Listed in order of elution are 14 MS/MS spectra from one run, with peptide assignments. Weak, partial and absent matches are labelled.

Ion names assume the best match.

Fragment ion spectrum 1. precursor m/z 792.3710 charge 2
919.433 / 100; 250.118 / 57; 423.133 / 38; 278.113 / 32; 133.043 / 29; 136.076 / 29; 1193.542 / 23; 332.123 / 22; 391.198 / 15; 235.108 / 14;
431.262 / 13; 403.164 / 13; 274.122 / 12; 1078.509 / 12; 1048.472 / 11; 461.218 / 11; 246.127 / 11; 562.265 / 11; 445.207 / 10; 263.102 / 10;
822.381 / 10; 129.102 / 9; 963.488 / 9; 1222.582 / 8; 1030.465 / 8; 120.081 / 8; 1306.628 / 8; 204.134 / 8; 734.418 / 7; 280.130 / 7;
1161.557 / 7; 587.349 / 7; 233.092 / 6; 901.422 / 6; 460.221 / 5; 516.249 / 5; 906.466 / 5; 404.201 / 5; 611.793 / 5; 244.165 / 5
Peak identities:
204.13: y2+
431.26: y4+
587.35: y6+
734.42: y7+
906.47: y9+
963.49: y10+
1078.51: y11+
1193.54: y12+
1306.63: y13+
278.11: b2+
391.20: b3+
129.10: y1-H2O+
250.12: a2+
120.08: imm. F
136.08: imm. Y
Match: NYIDN(deam)GGDFGVNLGK
ID confidence: 0.99
Molecular formula: C69H102N18O25; Calculated mass: 1582.7264 Da; Share of listed intensity explained: 39%; Protein's organism: Ectocarpus siliculosus

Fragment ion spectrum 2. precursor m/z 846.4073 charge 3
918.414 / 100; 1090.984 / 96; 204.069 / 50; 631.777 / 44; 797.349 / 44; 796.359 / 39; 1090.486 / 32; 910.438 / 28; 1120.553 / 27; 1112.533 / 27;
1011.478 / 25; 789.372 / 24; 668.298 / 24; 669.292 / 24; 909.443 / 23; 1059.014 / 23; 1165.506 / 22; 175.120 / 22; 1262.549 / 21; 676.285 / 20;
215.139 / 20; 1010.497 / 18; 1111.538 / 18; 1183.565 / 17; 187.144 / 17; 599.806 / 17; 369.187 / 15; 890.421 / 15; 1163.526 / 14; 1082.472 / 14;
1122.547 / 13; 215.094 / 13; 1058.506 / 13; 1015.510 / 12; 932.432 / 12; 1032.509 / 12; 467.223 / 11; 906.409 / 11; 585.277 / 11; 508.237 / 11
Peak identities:
175.12: y1+
467.22: y3+
669.29: y5+
797.35: y6+
910.44: y7+
1011.48: y8+
1112.53: y9+
1183.57: y10+
215.14: b2+
1120.55: b10+
187.14: a2+
Match: LTFTEKDGIDYAATTIQSN(deam)YER
ID confidence: 0.45
Close rivals: LTFTEKDGIDYAATTIQ(deam)SNYER, 0.40; something unlisted, 0.15
Positional isomers that this scan does not fully resolve.
Protein's organism: Ectocarpus siliculosus

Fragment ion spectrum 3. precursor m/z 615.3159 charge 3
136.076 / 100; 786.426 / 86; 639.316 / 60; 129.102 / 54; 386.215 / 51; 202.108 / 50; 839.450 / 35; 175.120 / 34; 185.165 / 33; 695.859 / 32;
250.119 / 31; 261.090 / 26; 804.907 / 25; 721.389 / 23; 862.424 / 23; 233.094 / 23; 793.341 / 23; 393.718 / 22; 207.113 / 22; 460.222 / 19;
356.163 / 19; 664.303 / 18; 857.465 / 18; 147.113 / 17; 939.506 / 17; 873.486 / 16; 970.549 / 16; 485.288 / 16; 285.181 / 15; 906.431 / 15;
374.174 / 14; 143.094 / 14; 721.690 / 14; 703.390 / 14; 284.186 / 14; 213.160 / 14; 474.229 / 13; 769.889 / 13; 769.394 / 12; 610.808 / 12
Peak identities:
147.11: y1+
839.45: y7+
213.16: b2+
906.43: b9+
129.10: y1-H2O+
185.17: a2+
136.08: imm. Y
Match: IVSN(deam)GPYSSVSEIYSIK
ID confidence: 0.60
Close rivals: something unlisted, 0.40

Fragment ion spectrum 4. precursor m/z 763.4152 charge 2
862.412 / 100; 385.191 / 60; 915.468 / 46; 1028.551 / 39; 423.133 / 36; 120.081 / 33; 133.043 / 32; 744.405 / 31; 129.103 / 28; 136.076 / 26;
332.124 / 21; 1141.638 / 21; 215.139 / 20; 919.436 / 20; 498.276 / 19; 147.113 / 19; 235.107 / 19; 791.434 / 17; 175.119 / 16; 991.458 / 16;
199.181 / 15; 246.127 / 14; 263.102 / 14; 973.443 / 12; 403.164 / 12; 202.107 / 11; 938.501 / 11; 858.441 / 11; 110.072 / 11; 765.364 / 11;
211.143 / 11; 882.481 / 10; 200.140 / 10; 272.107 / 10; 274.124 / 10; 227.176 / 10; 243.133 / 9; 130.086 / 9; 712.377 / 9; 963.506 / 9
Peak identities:
175.12: y1+
744.41: y6+
858.44: y7+
915.47: y8+
1028.55: y9+
1141.64: y10+
272.11: b2+
385.19: b3+
498.28: b4+
120.08: imm. F
Match: C(pam)PIIIGNPPFVER
ID confidence: 0.70
Close rivals: something unlisted, 0.30

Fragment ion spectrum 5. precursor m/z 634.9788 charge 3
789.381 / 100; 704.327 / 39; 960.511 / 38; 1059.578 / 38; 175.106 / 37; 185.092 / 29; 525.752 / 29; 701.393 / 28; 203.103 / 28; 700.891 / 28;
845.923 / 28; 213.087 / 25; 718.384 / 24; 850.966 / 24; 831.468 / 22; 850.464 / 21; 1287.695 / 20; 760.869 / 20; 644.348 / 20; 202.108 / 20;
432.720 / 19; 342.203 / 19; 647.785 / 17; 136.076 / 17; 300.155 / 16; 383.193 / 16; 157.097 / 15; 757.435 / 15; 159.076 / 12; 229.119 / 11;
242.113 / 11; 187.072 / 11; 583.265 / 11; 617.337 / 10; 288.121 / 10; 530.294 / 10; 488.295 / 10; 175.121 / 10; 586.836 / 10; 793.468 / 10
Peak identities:
175.12: y1+
432.72: y6++
525.75: y8++
583.27: y9++
647.79: y10++
704.33: y11++
760.87: y12++
789.38: y13++
845.92: y14++
213.09: b2+
383.19: b4+
185.09: a2+
Match: DPLGLLEDADQERFER
ID confidence: 0.99
Molecular formula: C81H127N23O30; Calculated mass: 1901.9119 Da; Share of listed intensity explained: 39%

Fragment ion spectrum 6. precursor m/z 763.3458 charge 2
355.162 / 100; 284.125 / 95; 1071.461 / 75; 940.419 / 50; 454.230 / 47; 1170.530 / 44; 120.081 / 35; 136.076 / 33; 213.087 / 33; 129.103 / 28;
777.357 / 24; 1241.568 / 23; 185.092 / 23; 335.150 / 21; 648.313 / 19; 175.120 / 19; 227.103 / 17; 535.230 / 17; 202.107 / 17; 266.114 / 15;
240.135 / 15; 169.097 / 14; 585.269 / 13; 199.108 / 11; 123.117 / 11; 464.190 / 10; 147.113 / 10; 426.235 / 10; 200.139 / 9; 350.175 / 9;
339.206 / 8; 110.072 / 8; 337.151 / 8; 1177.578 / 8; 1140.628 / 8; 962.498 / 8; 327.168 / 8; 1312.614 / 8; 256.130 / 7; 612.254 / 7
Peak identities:
175.12: y1+
335.15: y2+
464.19: y3+
535.23: y4+
648.31: y5+
777.36: y6+
940.42: y7+
1071.46: y8+
1170.53: y9+
1241.57: y10+
1312.61: y11+
213.09: b2+
284.13: b3+
355.16: b4+
454.23: b5+
585.27: b6+
266.11: b3-H2O+
337.15: b4-H2O+
185.09: a2+
256.13: a3+
327.17: a4+
426.24: a5+
169.10: PA internal
240.14: PAA internal
339.21: PAAV internal
136.08: imm. Y
Match: DPAAVMYELAEC(cam)R picked at isotope +1
ID confidence: 0.99
Molecular formula: C64H101N17O22S2; Calculated mass: 1523.6749 Da; Share of listed intensity explained: 80%; Protein's organism: Ectocarpus siliculosus

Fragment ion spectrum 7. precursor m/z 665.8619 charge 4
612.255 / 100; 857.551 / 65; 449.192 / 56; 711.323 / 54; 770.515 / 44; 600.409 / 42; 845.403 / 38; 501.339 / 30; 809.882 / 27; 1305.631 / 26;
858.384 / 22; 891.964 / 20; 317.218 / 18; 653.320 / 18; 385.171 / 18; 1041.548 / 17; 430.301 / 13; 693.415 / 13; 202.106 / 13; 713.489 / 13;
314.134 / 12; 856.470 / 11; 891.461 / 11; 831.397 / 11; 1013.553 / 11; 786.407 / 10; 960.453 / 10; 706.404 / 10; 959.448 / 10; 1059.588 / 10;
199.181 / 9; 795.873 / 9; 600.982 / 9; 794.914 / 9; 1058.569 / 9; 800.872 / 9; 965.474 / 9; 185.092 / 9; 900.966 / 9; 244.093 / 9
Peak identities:
317.22: y3+
430.30: y4+
501.34: y5+
600.41: y6+
713.49: y7+
770.52: y8+
857.55: y9+
1305.63: b11+
653.32: b11++
809.88: b14++
845.40: b15++
800.87: b14-H2O++
185.09: PS internal
244.09: DQ internal
314.13: PSE internal
385.17: PSEA internal
Match: YEKDADKLDQVPSEALSGLVALGLK picked at isotope +1
ID confidence: 0.90
Molecular formula: C118H195N29O40; Calculated mass: 2658.4116 Da; Share of listed intensity explained: 46%; Protein's organism: Ectocarpus siliculosus

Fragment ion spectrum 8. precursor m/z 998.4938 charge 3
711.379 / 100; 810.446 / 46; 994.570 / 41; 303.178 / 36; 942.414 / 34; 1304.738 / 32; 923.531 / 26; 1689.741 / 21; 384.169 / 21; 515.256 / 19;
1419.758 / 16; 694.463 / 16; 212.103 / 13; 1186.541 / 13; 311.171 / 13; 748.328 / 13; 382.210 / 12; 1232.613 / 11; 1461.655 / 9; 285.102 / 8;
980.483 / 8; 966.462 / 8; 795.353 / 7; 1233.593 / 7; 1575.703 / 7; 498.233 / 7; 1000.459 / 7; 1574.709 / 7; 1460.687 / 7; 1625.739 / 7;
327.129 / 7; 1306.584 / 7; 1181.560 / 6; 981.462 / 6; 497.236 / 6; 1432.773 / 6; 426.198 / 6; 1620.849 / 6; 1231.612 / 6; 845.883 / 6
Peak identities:
303.18: y2+
515.26: y4+
711.38: y6+
810.45: y7+
923.53: y8+
994.57: y9+
1304.74: y12+
1419.76: y13+
285.10: b2+
384.17: b3+
795.35: b7+
942.41: b8+
1186.54: b10+
1574.71: b13+
1689.74: b14+
1000.46: b17++
498.23: y4-NH3+
1625.74: b14-CH4SO+
1181.56: b21-H2O++
1231.61: b22-NH3++
212.10: PN internal
311.17: PNV internal
327.13: DPN internal
382.21: PNVA internal
426.20: DPNV internal
1575.70: b13+ iso1
Match: M(ox)HVPAENFPFC(pam)TIDPNVAIVPVPDQR
ID confidence: 0.70
Close rivals: something unlisted, 0.30

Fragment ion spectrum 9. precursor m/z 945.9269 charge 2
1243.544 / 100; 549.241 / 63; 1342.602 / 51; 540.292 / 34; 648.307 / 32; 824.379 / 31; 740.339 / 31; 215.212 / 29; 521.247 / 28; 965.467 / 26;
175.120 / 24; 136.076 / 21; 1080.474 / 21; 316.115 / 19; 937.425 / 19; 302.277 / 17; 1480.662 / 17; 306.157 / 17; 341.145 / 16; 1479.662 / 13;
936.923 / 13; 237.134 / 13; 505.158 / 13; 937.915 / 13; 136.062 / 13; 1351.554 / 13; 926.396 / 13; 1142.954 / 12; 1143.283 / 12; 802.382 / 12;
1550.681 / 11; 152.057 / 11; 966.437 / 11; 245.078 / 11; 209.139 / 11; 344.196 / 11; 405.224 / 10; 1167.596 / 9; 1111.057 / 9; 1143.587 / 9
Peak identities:
175.12: y1+
540.29: y4+
802.38: y6+
1080.47: y8+
1243.54: y9+
1342.60: y10+
1479.66: y11+
740.34: y11++
1550.68: y12+
824.38: y13++
341.15: b3+
549.24: b5+
648.31: b6+
926.40: b8+
1351.55: b11+
521.25: a5+
936.92: prec-H2O++
209.14: HV-CO internal
237.13: HV internal
306.16: PAH internal
405.22: PAHV internal
136.08: imm. Y
937.43: prec-H2O++ iso1
1480.66: y11+ iso1
Match: (fo)-NTPAHVYDYFDFFAR
ID confidence: 0.85
Close rivals: something unlisted, 0.15
Molecular formula: C90H115N21O25; Calculated mass: 1889.8373 Da; Share of listed intensity explained: 73%

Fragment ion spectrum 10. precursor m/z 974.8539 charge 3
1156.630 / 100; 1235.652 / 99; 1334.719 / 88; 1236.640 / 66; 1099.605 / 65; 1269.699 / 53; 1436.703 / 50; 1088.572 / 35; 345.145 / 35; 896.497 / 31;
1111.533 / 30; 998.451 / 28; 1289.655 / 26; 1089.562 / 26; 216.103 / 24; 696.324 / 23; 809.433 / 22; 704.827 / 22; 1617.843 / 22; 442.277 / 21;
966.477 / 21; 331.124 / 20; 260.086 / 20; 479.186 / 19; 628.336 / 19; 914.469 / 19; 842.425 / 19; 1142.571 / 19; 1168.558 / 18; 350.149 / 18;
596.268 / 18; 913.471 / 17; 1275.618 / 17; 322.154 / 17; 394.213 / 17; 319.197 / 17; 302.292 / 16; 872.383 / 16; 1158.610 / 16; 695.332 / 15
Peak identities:
1099.61: y10+
1156.63: y11+
1269.70: y12+
998.45: b9+
1111.53: b10+
1168.56: b11+
704.83: b14-H2O++
Match: IDGHFEGELIGNGSLIIGPTAEVISNLR picked at isotope +1
ID confidence: 0.60
Close rivals: something unlisted, 0.40

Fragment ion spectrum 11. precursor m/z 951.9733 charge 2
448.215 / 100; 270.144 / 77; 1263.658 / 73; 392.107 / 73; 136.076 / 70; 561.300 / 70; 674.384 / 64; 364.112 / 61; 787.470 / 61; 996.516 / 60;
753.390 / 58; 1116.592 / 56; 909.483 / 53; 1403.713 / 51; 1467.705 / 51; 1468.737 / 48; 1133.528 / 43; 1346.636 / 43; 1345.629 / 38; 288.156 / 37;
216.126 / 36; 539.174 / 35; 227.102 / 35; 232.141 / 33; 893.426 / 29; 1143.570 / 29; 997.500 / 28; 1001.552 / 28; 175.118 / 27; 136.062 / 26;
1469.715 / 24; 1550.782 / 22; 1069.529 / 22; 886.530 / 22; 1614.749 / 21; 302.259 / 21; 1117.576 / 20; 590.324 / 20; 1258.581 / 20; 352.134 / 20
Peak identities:
175.12: y1+
232.14: y2+
448.22: y4+
561.30: y5+
674.38: y6+
787.47: y7+
886.53: y8+
1001.55: y9+
1116.59: y10+
1263.66: y11+
1467.71: y13+
288.16: b3+
1403.71: y13-CH4SO+
1550.78: y14-CH4SO+
270.14: b3-H2O+
352.13: FGM(ox) internal
Match: SSIFGM(ox)FDDVLLLSEGR picked at isotope +1
ID confidence: 0.99
Molecular formula: C84H132N20O28S; Calculated mass: 1900.9241 Da; Share of listed intensity explained: 46%; Protein's organism: Ectocarpus siliculosus

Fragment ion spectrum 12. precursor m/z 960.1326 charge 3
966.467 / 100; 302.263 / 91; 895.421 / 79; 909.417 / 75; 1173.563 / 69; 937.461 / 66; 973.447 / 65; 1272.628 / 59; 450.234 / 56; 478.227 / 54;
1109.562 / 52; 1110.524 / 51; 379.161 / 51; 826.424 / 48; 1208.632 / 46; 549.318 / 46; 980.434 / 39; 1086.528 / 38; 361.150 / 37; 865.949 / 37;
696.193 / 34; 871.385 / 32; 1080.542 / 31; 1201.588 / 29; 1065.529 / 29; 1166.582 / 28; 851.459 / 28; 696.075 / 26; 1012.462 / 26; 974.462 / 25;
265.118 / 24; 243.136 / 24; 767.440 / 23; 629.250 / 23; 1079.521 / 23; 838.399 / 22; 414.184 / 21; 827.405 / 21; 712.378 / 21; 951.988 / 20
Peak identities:
549.32: y5+
712.38: y6+
826.42: y7+
973.45: y8+
1086.53: y9+
1173.56: y10+
1272.63: y11+
265.12: b2+
379.16: b3+
478.23: b4+
1208.63: y11-CH4SO+
361.15: b3-H2O+
450.23: a4+
629.25: PSEEW internal
Match: YTNVPSEEWLEGTVVSIM(ox)NYGAFVR picked at isotope +1
ID confidence: 0.90
Molecular formula: C130H193N31O41S; Calculated mass: 2876.3691 Da; Share of listed intensity explained: 38%; Protein's organism: Ectocarpus siliculosus

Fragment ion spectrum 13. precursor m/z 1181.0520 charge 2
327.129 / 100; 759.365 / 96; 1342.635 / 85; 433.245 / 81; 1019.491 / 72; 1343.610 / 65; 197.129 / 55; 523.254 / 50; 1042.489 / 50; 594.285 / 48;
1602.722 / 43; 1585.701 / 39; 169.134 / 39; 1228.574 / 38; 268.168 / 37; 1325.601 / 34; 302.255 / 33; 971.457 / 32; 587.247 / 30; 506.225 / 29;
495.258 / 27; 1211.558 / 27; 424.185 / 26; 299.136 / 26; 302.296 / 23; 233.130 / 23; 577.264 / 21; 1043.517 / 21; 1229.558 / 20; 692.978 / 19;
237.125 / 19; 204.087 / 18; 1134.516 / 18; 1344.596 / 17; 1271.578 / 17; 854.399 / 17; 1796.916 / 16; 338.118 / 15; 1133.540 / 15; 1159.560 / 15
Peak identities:
237.13: y2+
433.25: y4+
759.37: y7+
1019.49: y9+
1133.54: y10+
971.46: b10+
1042.49: b11+
1228.57: b12+
1342.64: b13+
1602.72: b15+
1211.56: b12-NH3+
1325.60: b13-NH3+
1585.70: b15-NH3+
169.13: PV-CO internal
197.13: PV internal
268.17: PVA internal
327.13: PDN internal
424.19: PDNP internal
523.25: PDNPV internal
587.25: PYPDN internal
594.29: PDNPVA internal
Match: APGELGNFGQAWNPYPDNPVAF
ID confidence: 0.90
Molecular formula: C110H149N27O32; Calculated mass: 2360.0862 Da; Share of listed intensity explained: 70%; Protein's organism: Ectocarpus siliculosus

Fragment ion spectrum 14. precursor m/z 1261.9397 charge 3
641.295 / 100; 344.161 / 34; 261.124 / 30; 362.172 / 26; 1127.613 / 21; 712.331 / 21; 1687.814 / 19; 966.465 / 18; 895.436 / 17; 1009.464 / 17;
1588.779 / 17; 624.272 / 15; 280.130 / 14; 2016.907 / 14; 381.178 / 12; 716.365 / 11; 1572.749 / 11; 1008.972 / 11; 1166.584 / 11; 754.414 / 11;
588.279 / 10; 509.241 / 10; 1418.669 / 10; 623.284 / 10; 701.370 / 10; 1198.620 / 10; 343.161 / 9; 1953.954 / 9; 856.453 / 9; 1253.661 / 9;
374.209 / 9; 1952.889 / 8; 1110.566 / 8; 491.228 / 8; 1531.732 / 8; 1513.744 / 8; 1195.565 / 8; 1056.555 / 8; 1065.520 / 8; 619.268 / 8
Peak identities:
280.13: y2+
381.18: y3+
641.30: y5+
712.33: y6+
588.28: b6+
701.37: b7+
1687.81: b15+
2016.91: b18+
1008.97: b18++
1195.57: b21++
623.28: y5-H2O+
624.27: y5-NH3+
261.12: PY internal
343.16: IND internal
344.16: PYT-H2O internal
362.17: PYT internal
374.21: PYI internal
509.24: IHEE internal
716.37: PYIIND internal
Match: AAQM(ox)GILAM(diox)MIHEEISNQPYIINDLLNAPYTFN
ID confidence: 0.20
Close rivals: AAQM(ox)GILAMM(diox)IHEEISNQPYIINDLLNAPYTFN, 0.20; something unlisted, 0.60
Positional isomers that this scan does not fully resolve.

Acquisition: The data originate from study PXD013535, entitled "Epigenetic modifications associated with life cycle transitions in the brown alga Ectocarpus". The sample derives from Ectocarpus siliculosus. Digestion protease: trypsin. These are HCD spectra acquired on Q Exactive HF-X.